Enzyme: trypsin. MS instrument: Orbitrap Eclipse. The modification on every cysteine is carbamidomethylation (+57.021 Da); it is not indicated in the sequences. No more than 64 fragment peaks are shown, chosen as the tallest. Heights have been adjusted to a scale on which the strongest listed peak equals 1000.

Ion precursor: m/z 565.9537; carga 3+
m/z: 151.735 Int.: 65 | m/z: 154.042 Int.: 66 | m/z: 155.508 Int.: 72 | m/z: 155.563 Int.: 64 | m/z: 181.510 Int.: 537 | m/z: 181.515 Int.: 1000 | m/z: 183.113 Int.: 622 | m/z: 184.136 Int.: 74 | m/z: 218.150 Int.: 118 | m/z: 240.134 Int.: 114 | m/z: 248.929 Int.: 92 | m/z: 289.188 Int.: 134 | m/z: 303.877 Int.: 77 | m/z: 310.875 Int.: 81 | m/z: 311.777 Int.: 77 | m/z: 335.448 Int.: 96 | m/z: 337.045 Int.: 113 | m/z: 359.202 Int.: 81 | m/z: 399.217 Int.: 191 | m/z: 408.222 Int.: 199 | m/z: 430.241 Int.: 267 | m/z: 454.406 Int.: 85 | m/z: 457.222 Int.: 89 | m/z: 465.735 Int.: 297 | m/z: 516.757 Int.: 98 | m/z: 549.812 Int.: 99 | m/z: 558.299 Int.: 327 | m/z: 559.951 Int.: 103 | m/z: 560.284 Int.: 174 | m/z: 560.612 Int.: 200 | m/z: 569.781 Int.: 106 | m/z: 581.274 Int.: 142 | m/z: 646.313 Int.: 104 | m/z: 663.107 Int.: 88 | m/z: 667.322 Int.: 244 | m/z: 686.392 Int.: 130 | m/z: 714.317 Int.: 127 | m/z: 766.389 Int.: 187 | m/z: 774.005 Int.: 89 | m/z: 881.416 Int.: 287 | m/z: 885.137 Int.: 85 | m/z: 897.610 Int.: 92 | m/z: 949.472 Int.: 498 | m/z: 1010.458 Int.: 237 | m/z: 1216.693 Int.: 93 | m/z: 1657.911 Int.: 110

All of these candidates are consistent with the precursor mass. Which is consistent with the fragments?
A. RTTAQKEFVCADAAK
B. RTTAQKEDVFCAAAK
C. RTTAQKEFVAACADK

B; RTTAQKEDVFCAAAK.

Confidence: high, 99%
Explained peaks:
mz,ion
218.15,y2
289.19,y3
359.20,b3
399.22,b7-18^2
408.22,b7^2
430.24,b4
457.22,b8-17^2
465.74,b8^2
558.30,b5
559.95,precursor-18^3
560.28,precursor-18^3 M+1
569.78,y10^2
667.32,y6
686.39,b6
766.39,y7
881.42,y8
1010.46,y9